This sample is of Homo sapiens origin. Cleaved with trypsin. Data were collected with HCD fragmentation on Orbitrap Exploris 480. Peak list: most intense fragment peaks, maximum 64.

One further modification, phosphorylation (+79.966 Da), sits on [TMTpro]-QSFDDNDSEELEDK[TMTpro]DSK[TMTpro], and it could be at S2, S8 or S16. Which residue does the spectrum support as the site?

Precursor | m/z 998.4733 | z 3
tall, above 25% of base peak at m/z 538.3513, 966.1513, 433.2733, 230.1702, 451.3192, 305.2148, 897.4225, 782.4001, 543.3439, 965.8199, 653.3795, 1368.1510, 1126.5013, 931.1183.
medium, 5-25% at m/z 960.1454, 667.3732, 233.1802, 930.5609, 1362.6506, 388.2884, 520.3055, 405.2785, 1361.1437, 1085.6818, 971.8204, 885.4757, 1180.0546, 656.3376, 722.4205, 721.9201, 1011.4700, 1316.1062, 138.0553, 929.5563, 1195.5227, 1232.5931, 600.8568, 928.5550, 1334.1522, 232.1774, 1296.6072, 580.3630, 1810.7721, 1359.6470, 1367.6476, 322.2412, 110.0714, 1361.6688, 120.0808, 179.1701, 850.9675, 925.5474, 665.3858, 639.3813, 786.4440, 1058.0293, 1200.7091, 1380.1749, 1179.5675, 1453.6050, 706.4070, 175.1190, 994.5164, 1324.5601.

Agreement with b4 at 782.4001, b5 at 897.4225 and b7 at 1126.5013 is found for S8 but not for S2. Checked against y2 at 538.3513, y4++ at 543.3439 and y3 at 653.3795: S8 fits, no fit for S16. Site = S8; peptide = [TMTpro]-QSFDDNDS[Phospho]EELEDK[TMTpro]DSK[TMTpro].

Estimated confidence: 0.99
Peaks accounted for:
F immonium	120.08
intact tag	305.21
a1	405.28
b1	433.27
y1	451.32
b2	520.31
y2	538.35
y4++	543.34
y5++	600.86
a3	639.38
y3	653.38
y6++	665.39
b3	667.37
y7++	721.92
y7++ isotope	722.42
b4	782.40
y8++	786.44
y9++	850.97
y10-H3PO4++	885.48
b5	897.42
precursor-H3PO4+++	965.82
precursor-H3PO4+++ isotope	966.15
b6	1011.47
y4	1085.68
b7	1126.50
b8-H3PO4	1195.52
y5	1200.71
b9-H3PO4	1324.56
b10-H3PO4	1453.61
b13-H3PO4	1810.77